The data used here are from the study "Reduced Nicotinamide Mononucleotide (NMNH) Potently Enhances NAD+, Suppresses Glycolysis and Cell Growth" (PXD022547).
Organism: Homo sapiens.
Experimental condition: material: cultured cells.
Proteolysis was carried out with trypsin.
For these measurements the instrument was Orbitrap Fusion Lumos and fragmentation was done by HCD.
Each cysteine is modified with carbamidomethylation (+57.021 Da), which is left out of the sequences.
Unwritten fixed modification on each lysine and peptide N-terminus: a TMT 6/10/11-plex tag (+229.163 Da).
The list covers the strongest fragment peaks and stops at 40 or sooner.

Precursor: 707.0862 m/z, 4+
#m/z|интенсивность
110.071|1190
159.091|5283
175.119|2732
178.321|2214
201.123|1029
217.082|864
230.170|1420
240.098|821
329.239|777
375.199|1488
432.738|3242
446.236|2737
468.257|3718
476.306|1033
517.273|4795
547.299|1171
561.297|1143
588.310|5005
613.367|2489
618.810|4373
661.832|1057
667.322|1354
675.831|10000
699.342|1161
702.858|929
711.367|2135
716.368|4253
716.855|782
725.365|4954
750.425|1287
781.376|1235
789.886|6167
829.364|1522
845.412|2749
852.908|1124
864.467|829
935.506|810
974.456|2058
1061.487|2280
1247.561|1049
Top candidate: VFHHNAWDNVEWSEEQAAAAER
Chance of being right: 0.99
Modifications: only the fixed ones; Chemical formula: C122[13C]4H178N35[15N]O39; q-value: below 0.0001; Precursor neutral mass: 2824.316 Da
Identified fragments:
110.07 Imm-H
159.09 Imm-W
175.12 y1
217.08 SE internal
230.17 tag ion
329.24 b1
375.20 y3
432.74 b5^2
446.24 y4
468.26 b6^2
476.31 b2
517.27 y5
561.30 b7^2
588.31 y6
613.37 b3
618.81 b8^2
667.32 b9-NH3^2
675.83 b9^2
699.34 y7-NH3
716.37 y7
716.86 b10-NH3^2
725.37 b10^2
750.43 b4
781.38 b11-NH3^2
789.89 b11^2
845.41 y8
864.47 b5
935.51 b6
974.46 y9
1061.49 y10
1247.56 y11